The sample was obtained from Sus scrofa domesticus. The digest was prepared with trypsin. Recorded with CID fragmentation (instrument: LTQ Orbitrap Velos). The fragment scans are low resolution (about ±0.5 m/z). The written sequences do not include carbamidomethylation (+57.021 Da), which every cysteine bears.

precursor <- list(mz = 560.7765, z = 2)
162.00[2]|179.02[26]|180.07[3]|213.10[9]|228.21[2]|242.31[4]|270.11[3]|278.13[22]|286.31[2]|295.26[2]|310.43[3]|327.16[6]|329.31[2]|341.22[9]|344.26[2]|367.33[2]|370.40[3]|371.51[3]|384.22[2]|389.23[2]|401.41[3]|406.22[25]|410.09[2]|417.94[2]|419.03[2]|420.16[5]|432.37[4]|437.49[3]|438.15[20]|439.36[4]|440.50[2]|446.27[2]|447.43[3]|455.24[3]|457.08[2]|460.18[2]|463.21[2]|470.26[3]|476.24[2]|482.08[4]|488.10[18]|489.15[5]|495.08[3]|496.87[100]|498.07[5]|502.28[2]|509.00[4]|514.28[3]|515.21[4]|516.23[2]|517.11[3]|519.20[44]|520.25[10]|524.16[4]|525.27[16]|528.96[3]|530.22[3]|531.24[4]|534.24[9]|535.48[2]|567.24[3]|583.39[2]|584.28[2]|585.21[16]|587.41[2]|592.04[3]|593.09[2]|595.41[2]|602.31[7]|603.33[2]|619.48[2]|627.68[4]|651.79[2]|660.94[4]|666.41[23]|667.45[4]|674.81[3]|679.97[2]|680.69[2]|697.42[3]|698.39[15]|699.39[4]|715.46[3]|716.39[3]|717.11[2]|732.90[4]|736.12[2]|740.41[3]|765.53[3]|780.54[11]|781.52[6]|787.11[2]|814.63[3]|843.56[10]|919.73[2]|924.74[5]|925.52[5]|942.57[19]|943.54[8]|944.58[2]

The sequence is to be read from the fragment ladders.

Converting the precursor at m/z 560.7765 (2+) to neutral mass gives 1119.538 Da.

y ions in order from the C-terminus, measured from water plus a proton (19.018):
y1 179.02: +160.00 = C(+57.02)
y2 278.13: +99.11 = V
y3 406.22: +128.09 = K/Q
y4 519.20: +112.98 = L/I
y5 666.41: +147.21 = F
y6 780.54: +114.13 = N
Delta (MH+ - last y): 340.01 = a gap of unknown composition

Reading from the N-terminal end, the b series starts at a proton (1.007):
b 341.22: +340.21 = a gap of unknown composition
b 455.24: +114.02 = N
b 602.31: +147.07 = F
b 715.46: +113.15 = L/I
b 843.56: +128.10 = K/Q
b 942.57: +99.01 = V
Going from the last b ion to the whole peptide (MH+ minus water): 159.97 = C(+57.02)

Putting the steps together: (340.21 Da)NFL(K/Q)VC. This is not a full sequence. L is written for L/I.

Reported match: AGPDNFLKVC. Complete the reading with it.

340.21 Da is AGPD, whose residues add up to 340.138.
Peptide mass: 1119.538 Da (calculated).

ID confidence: 99%
Annotated peaks: y1 = 179.02, y2 = 278.13, b4 = 341.22, y3-NH3 = 389.23, y3 = 406.22, b5-NH3 = 438.15, b5 = 455.24, y8(2+) = 496.87, y4-NH3 = 502.28, y4 = 519.20, y4 13C = 520.25, y9(2+) = 525.27, b6-NH3 = 585.21, b6 = 602.31, b6 13C = 603.33, y5 = 666.41, y5 13C = 667.45, b7-H2O = 697.42, b7-NH3 = 698.39, b7-NH3 13C = 699.39, b7 = 715.46, y6 = 780.54, y6 13C = 781.52, b8 = 843.56, b9 = 942.57, b9 13C = 943.54